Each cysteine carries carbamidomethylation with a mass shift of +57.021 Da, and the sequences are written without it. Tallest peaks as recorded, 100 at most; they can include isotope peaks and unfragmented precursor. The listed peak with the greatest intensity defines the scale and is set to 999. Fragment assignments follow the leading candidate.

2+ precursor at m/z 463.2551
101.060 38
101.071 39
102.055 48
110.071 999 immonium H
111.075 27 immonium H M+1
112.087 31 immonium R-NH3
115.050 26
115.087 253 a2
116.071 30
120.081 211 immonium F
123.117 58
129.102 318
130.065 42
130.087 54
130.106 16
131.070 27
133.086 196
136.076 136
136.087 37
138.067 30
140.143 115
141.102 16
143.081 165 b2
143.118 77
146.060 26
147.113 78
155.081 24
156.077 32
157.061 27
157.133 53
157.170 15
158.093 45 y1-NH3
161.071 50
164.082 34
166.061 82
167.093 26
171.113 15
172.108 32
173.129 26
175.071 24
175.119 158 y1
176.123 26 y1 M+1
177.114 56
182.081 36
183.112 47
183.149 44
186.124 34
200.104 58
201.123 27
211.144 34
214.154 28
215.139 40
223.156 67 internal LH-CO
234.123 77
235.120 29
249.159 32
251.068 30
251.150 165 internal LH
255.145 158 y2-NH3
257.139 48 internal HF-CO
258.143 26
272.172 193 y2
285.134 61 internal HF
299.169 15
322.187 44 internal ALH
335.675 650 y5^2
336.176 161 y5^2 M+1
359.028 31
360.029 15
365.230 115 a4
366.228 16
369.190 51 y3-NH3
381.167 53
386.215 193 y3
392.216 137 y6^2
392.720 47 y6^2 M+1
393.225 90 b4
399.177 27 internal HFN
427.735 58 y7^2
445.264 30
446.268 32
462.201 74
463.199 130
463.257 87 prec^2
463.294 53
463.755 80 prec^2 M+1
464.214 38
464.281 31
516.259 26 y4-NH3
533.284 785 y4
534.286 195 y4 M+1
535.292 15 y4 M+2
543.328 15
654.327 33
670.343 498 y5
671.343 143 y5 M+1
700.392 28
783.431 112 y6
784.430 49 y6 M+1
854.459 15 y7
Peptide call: AALHFNPR
Confidence: 99%
Modifications: none
Formula: C42H64N14O10
Mass error: +2.9 ppm
Explained intensity: 67%
Bond coverage: 7 of 7
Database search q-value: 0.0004
Protein: Galectin-7 (LGALS7, P47929)
Residues: 47-54
Organism: Homo sapiens
Neutral mass: 924.496 Da
Peptide ends: one end was not made by the enzyme

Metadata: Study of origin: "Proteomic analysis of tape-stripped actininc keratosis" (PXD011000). This one is from Homo sapiens. Sample details: material: skin stratum corneum (tape strip); clinical group: actinic keratosis lesion. Digestion was done with trypsin. Fragmentation: HCD; instrument: Q Exactive.